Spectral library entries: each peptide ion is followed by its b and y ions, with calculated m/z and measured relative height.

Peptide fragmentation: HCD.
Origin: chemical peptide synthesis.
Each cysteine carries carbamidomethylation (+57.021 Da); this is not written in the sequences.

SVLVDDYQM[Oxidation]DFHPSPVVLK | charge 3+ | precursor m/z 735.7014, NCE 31
147.113 18.4 "y1"
187.108 100.0 "b2"
260.197 27.3 "y2"
300.192 77.2 "b3"
359.265 12.7 "y3"
399.260 6.4 "b4"
438.769 1.8 "y8^2"
512.303 2.4 "y9^2"
514.287 1.5 "b5"
555.386 13.1 "y5"
569.816 1.3 "y10^2"
629.314 1.0 "b6"
642.419 3.7 "y6"
643.334 9.3 "y11^2"
707.363 8.5 "y12^2"
739.471 51.6 "y7"
788.895 19.6 "y13^2"
846.409 19.4 "y14^2"
876.530 11.6 "y8"
903.922 74.0 "y15^2"
953.456 35.8 "y16^2"
1009.998 19.5 "y17^2"
1023.599 8.2 "y9"
1138.625 6.8 "y10"
1285.661 5.6 "y11"

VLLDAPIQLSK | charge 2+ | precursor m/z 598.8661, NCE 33
147.113 27.2 "y1"
213.160 100.0 "b2"
234.145 8.1 "y2"
326.244 4.2 "b3"
343.216 4.4 "y6^2"
347.229 8.4 "y3"
378.734 4.3 "y7^2"
441.271 7.6 "b4"
475.287 14.0 "y4"
685.424 50.9 "y6"
756.461 47.0 "y7"
871.488 64.5 "y8"
984.572 81.1 "y9"
1097.656 5.7 "y10"

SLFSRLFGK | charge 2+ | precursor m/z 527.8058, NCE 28
147.113 10.3 "y1"
201.123 33.0 "b2"
204.134 19.1 "y2"
348.192 3.9 "b3"
351.203 8.1 "y3"
427.748 43.7 "y7^2"
464.287 1.7 "y4"
484.290 16.2 "y8^2"
591.325 7.0 "b5"
620.388 4.1 "y5"
704.409 8.1 "b6"
707.420 29.3 "y6"
851.477 25.3 "b7"
854.488 100.0 "y7"
908.499 14.1 "b8"
967.572 1.3 "y8"

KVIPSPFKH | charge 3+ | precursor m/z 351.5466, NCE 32
156.077 100.0 "y1"
219.657 0.3 "b4^2"
228.171 4.2 "b2"
264.650 20.9 "y4^2"
284.172 21.8 "y2"
308.166 1.0 "y5^2"
341.255 60.1 "b3"
356.692 11.5 "y6^2"
385.234 0.7 "b7^2"
413.235 2.3 "y7^2"
431.240 17.5 "y3"
438.307 9.5 "b4"
525.340 4.0 "b5"
528.293 29.1 "y4"
615.325 6.5 "y5"
712.378 6.2 "y6"

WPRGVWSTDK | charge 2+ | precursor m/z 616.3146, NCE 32
147.113 89.9 "y1"
262.140 67.4 "y2"
363.187 30.1 "y3"
440.240 7.4 "b3"
450.219 33.8 "y4"
474.749 6.8 "y8^2"
497.262 4.2 "b4"
523.275 33.7 "y9^2"
543.262 17.9 "b9^2"
596.330 29.7 "b5"
636.299 14.6 "y5"
782.410 45.2 "b6"
792.389 9.2 "y7"
869.442 29.0 "b7"
948.490 4.8 "y8"
970.489 32.6 "b8"
1045.542 15.9 "y9"
1085.516 100.0 "b9"

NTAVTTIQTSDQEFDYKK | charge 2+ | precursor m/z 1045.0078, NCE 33
147.113 4.3 "y1"
216.098 100.0 "b2"
275.208 7.0 "y2"
287.135 62.7 "b3"
386.203 32.5 "b4"
438.271 15.0 "y3"
487.251 8.7 "b5"
553.298 15.1 "y4"
588.299 4.8 "b6"
700.366 13.0 "y5"
701.383 2.2 "b7"
801.886 4.0 "y13^2"
829.409 8.6 "y6"
852.410 7.7 "y14^2"
901.944 2.2 "y15^2"
937.463 4.0 "y16^2"
957.468 15.1 "y7"
1072.495 7.1 "y8"
1159.527 19.5 "y9"
1260.574 34.8 "y10"
1388.633 26.5 "y11"
1389.649 10.9 "b13"
1501.717 16.2 "y12"
1602.765 10.4 "y13"
1703.812 13.1 "y14"
1802.881 1.3 "y15"

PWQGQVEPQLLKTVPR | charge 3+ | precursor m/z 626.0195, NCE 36
175.119 5.2 "y1"
272.172 18.3 "y2"
284.139 41.3 "b2"
300.695 2.2 "y5^2"
371.240 2.9 "y3"
412.198 13.2 "b3"
469.219 2.6 "b4"
472.288 30.4 "y4"
526.335 51.3 "y9^2"
590.856 3.1 "y10^2"
597.278 9.8 "b5"
600.383 39.4 "y5"
696.346 4.2 "b6"
713.467 31.8 "y6"
732.930 8.4 "y13^2"
825.389 13.2 "b7"
826.551 28.7 "y7"
954.609 10.1 "y8"
1051.662 100.0 "y9"
1180.705 20.7 "y10"
1279.773 10.8 "y11"

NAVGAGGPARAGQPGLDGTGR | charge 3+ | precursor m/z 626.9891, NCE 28
175.119 0.4 "y1"
186.087 14.5 "b2"
232.140 0.2 "y2"
285.156 16.4 "b3"
309.664 0.1 "y6^2"
342.177 2.2 "b4"
386.701 5.8 "y8^2"
390.210 8.1 "y4"
413.214 1.5 "b5"
426.228 0.1 "b10^2"
461.746 0.8 "b11^2"
470.236 0.3 "b6"
505.237 1.6 "y5"
554.286 0.4 "b13^2"
592.810 0.5 "y12^2"
618.321 0.8 "y6"
628.329 0.2 "y13^2"
675.342 1.5 "y7"
676.855 5.8 "y14^2"
695.347 1.1 "b9"
705.366 7.0 "y15^2"
733.877 27.6 "y16^2"
769.395 12.3 "y17^2"
772.395 7.8 "y8"
773.890 0.2 "b18^2"
797.906 100.0 "y18^2"
824.414 0.9 "b19^2"
847.440 24.7 "y19^2"
852.924 0.3 "b20^2"
882.959 0.4 "y20^2"
900.453 0.3 "y9"
922.485 1.3 "b11"
957.475 0.4 "y10"
979.507 0.3 "b12"
1028.512 0.6 "y11"
1107.565 1.7 "b13"

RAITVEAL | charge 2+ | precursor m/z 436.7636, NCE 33
132.102 65.3 "y1"
203.139 32.2 "y2"
221.642 2.4 "b4^2"
341.230 4.6 "b3"
442.277 29.8 "b4"
541.346 38.8 "b5"
670.388 100.0 "b6"
741.425 13.0 "b7"

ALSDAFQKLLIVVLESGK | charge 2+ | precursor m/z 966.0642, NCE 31
147.113 26.0 "y1"
185.128 26.1 "b2"
204.134 37.5 "y2"
272.160 7.6 "b3"
291.166 100.0 "y3"
387.187 25.7 "b4"
420.209 58.2 "y4"
458.225 38.9 "b5"
487.769 7.5 "b9^2"
533.293 72.9 "y5"
544.311 25.3 "b10^2"
599.892 4.3 "y11^2"
600.853 27.5 "b11^2"
605.293 24.3 "b6"
632.361 59.0 "y6"
650.387 18.9 "b12^2"
663.921 2.6 "y12^2"
699.921 9.0 "b13^2"
731.430 54.8 "y7"
733.352 19.4 "b7"
737.456 11.4 "y13^2"
756.463 2.9 "b14^2"
772.974 29.4 "y14^2"
830.488 16.3 "y15^2"
844.514 49.1 "y8"
861.446 15.9 "b8"
874.004 42.6 "y16^2"
930.546 9.0 "y17^2"
957.598 69.5 "y9"
974.531 54.7 "b9"
1070.682 67.9 "y10"
1087.615 51.8 "b10"
1198.777 54.1 "y11"
1200.699 29.4 "b11"
1299.767 22.5 "b12"
1326.836 30.0 "y12"
1398.836 16.2 "b13"
1473.904 20.9 "y13"
1511.920 6.1 "b14"
1544.941 4.4 "y14"
1640.962 3.5 "b15"
1659.968 5.5 "y15"
1747.000 6.0 "y16"